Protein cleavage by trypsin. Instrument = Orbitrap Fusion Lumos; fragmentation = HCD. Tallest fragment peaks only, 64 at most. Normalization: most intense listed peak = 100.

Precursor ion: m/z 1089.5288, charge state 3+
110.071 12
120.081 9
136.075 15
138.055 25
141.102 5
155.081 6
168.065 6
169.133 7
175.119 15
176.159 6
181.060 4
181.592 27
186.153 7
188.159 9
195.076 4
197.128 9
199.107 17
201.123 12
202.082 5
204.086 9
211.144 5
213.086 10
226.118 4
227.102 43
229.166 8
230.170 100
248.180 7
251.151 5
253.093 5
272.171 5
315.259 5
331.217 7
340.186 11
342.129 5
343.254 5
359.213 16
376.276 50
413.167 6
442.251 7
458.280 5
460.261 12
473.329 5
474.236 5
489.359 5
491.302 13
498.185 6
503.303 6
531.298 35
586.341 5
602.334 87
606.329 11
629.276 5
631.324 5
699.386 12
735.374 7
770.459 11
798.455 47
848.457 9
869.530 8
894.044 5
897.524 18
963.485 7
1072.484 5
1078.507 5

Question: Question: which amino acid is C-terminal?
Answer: Lysine, i.e. K.

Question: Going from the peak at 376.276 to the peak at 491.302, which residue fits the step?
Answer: The gap amounts to 115.026; the matching residue is aspartate (D) at residue mass 115.027.

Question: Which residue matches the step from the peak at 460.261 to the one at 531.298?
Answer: The residue matching the gap of 71.037 is alanine (A), residue mass 71.037.

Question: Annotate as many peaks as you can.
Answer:
Imm-F	120.081
PV-CO internal	169.133
PV internal	197.128
PE-CO internal	199.107
LS internal	201.123
SN internal	202.082
PE internal	227.102
intact tag	230.170
a1	331.217
PEL internal	340.186
b1	359.213
y1	376.276
b2-H2O	442.251
b2	460.261
y2	491.302
a3	503.303
b3	531.298
b4	602.334
y3	606.329
PELSSD internal	629.276
b5	699.386
y4	735.374
a6	770.459
b6	798.455
y5	848.457
a7	869.530
b7	897.524
y6	963.485
y17++	1072.484
y7	1078.507

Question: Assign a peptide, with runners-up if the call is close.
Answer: (tmt)-ETAAPVVPELSSDIDSSNFDDIEDDK(tmt)
Estimated probability: 0.99

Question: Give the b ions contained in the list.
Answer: b1, b2, b3, b4, b5, b6 and b7.